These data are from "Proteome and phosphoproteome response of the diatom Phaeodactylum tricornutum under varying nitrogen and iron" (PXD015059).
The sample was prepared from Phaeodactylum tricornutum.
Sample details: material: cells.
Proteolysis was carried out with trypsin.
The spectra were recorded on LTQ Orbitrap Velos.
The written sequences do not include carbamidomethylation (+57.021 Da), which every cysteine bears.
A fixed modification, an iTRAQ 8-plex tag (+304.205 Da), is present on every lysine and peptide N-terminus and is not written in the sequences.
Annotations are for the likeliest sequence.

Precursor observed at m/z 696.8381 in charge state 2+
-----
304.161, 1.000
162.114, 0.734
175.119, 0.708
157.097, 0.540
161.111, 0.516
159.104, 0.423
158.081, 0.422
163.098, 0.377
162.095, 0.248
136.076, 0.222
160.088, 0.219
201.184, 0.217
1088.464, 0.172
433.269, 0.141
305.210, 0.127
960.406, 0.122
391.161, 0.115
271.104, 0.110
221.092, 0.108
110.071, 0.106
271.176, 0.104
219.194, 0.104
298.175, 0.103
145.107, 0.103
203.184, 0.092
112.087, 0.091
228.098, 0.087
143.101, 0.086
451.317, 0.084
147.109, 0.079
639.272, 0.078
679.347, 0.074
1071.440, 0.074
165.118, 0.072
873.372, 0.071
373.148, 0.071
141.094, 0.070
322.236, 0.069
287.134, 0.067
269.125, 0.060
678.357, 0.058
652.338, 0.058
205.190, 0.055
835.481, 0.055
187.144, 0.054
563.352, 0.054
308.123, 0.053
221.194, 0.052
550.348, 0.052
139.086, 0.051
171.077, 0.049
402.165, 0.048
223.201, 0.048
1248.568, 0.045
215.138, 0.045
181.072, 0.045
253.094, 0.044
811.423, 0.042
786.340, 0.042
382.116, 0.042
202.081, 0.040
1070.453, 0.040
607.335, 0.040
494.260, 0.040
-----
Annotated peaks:
112.087  imm R-NH3
136.076  imm Y
175.119  y1
287.134  y2-NH3
304.161  y2
305.210  intact tag
402.165  y3-NH3
433.269  b1
607.335  b3
639.272  y5
786.340  y6
811.423  b5
873.372  y7
960.406  y8
Candidate peptides:
- QSSFGYDQ(deam)R, probability 99%
Modified residues: deamidation on Q8
Chemical formula: C53[13C]7H89N16[15N]O21
Precursor mass error: -0.5 ppm
Intensity explained: 30%
Cleavages seen: 7 of 8
Organism: Phaeodactylum tricornutum
Neutral mass: 1391.662 Da
Residues whose order the peaks leave open: Y6-D7